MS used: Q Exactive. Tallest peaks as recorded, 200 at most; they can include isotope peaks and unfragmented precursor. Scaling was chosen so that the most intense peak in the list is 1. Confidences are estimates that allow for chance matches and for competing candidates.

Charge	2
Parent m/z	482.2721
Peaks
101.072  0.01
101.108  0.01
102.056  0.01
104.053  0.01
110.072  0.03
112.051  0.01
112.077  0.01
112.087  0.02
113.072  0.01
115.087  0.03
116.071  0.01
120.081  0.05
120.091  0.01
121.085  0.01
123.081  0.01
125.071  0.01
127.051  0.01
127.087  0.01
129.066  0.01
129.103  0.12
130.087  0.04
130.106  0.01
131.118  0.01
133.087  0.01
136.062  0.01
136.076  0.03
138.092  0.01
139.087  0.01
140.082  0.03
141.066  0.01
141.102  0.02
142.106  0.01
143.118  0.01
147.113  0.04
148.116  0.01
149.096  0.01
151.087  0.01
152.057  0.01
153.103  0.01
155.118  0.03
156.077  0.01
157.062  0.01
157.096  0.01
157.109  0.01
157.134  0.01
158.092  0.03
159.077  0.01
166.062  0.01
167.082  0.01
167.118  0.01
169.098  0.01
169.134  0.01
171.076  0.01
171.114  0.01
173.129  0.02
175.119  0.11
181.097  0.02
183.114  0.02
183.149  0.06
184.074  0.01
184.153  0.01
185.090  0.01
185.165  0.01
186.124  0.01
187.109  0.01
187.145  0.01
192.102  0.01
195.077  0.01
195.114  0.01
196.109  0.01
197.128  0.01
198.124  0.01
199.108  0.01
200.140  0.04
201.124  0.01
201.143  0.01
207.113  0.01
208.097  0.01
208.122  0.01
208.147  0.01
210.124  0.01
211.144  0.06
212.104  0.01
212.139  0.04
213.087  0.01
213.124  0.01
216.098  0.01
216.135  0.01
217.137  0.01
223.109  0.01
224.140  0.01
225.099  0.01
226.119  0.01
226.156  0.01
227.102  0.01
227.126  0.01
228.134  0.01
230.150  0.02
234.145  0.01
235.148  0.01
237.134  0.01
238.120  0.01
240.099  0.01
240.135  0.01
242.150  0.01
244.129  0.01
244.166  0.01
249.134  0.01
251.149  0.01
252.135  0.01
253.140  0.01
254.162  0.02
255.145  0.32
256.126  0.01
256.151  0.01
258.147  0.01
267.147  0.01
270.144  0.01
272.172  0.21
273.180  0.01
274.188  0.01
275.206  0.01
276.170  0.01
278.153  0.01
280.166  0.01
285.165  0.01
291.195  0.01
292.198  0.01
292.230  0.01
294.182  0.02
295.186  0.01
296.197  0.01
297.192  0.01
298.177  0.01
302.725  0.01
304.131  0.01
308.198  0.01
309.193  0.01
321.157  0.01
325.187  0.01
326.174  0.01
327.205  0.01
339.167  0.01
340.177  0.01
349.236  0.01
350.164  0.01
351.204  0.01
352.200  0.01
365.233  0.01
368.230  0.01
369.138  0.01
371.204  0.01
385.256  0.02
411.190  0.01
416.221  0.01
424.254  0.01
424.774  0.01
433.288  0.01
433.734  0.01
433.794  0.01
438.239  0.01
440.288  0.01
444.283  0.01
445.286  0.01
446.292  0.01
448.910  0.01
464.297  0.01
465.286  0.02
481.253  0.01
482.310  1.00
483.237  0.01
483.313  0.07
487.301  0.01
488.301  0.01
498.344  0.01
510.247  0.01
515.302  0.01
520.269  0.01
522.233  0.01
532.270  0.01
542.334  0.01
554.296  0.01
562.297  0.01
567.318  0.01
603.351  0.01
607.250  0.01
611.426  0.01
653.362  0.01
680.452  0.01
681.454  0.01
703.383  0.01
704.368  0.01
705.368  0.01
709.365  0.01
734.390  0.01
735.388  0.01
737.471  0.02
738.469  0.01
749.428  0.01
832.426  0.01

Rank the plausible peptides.
KGS(+79.97)LIIPR - confident, 99%

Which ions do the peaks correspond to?
175.119 = y1, 272.172 = y2, 385.256 = y3, 498.344 = y4, 611.426 = y5, 186.124 = b2, 157.109 = y1-18, 158.092 = y1-17, 254.162 = y2-18, 680.452 = y6-98, 737.471 = y7-98, 169.098 = b2-17, 255.145 = b3-98, 368.230 = b4-98, 101.108 = a1, 433.288 = p-98^2, 112.087 = immonium R-17, 256.151 = b3-98 iso1, 273.180 = y2 iso1, 433.794 = p-98^2 iso1, 681.454 = y6-98 iso1, 738.469 = y7-98 iso1

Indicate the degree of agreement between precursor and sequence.
Calculated m/z: 482.2730; error: -1.8 ppm.

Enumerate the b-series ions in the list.
b2.

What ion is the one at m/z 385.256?
m/z 385.256 is identified as y3, representing the last 3 residues (IPR), charge 1+.

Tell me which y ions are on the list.
y1, y2, y3, y4 and y5.